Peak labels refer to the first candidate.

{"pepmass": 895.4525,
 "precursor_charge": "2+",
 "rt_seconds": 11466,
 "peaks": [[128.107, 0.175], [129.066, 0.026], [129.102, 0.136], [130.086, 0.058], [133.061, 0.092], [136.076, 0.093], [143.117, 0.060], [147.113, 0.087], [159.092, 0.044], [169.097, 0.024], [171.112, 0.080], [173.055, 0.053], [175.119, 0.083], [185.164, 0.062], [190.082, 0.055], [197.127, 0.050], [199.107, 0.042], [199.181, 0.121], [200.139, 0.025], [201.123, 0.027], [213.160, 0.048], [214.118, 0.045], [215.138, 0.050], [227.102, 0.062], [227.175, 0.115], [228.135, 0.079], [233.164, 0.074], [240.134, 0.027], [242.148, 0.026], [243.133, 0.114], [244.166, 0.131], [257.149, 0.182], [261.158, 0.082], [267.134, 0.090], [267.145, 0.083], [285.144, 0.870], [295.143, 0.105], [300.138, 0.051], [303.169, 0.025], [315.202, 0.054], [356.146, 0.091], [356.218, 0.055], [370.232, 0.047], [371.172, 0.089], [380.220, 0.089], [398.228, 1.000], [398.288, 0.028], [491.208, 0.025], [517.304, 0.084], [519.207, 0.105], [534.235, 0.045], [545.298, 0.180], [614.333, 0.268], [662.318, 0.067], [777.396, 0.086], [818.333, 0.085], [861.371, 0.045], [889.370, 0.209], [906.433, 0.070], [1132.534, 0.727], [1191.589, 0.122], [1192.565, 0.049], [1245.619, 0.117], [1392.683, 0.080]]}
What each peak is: 147.113 = y1 | 244.166 = y2 | 315.202 = y3 | 614.333 = y6 | 777.396 = y7 | 906.433 = y8 | 1132.534 = y10 | 1245.619 = y11 | 1392.683 = y12 | 285.144 = b2 | 398.228 = b3 | 545.298 = b4 | 129.102 = y1-H2O | 130.086 = y1-NH3 | 267.134 = b2-H2O | 380.220 = b3-H2O | 128.107 = a1 | 257.149 = a2 | 370.232 = a3 | 517.304 = a4 | 169.097 = internal AP | 199.107 = internal PE-CO | 215.138 = internal EL-CO | 227.102 = internal PE | 233.164 = internal LF-CO | 240.134 = internal AAP | 243.133 = internal EL | 261.158 = internal LF | 300.138 = internal PMA | 356.146 = internal PEE | 371.172 = internal PMAA | 519.207 = internal PEEY | 136.076 = Y immonium
Top candidate: [Acetyl]-LELFLPEEYPMAAPK
Confidence in the match: likely, 80%
Close rivals: none found

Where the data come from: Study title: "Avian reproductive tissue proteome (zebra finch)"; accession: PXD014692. The sample was prepared from Taeniopygia guttata. Conditions of this sample: run type: fraction series; extract: RIPA buffer protein extract, SDS-PAGE in-gel tryptic digest. Enzyme used for proteolysis: trypsin. Fragmentation: HCD; instrument: Q Exactive.